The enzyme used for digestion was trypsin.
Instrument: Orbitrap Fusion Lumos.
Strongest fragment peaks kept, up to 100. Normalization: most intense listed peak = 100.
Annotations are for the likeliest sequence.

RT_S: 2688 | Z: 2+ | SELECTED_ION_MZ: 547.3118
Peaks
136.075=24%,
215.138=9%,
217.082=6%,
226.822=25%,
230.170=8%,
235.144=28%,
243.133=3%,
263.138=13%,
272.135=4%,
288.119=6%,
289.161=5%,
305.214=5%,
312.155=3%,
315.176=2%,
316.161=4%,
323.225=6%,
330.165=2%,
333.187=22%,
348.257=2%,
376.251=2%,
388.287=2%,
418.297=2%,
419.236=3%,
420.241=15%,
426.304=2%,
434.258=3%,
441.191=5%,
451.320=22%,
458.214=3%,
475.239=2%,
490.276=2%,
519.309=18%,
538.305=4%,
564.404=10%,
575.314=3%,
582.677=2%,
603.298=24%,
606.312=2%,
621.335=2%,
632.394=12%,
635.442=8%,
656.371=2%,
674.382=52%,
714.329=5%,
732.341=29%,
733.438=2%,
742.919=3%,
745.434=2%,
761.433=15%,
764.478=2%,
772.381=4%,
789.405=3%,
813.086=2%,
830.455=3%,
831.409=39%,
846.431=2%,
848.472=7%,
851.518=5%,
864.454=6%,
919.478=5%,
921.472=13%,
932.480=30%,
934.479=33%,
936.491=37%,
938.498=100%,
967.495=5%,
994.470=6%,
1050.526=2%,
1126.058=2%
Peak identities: 333.19 is y3 +SAR, 575.31 is y5 +LE, 674.38 is y6 +V, 420.24 is b1 +[TMTpro]-D, 519.31 is b2 +V, 632.39 is b3 +L, 761.43 is b4 +E, 848.47 is b5 +S, 315.18 is y3-H2O, 316.16 is y3-NH3, 656.37 is y6-H2O, 830.46 is b5-H2O, 733.44 is a4, 538.31 is parent-H2O(2+), 288.12 is internal-ESA, 312.16 is internal-LES-H2O, 330.17 is internal-LES, 305.21 is tag ion
Peptide: [TMTpro]-DVLESAR (90%)
Monoisotopic mass: 1092.6100 Da
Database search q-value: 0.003
Residues the ladder does not order: A6-R7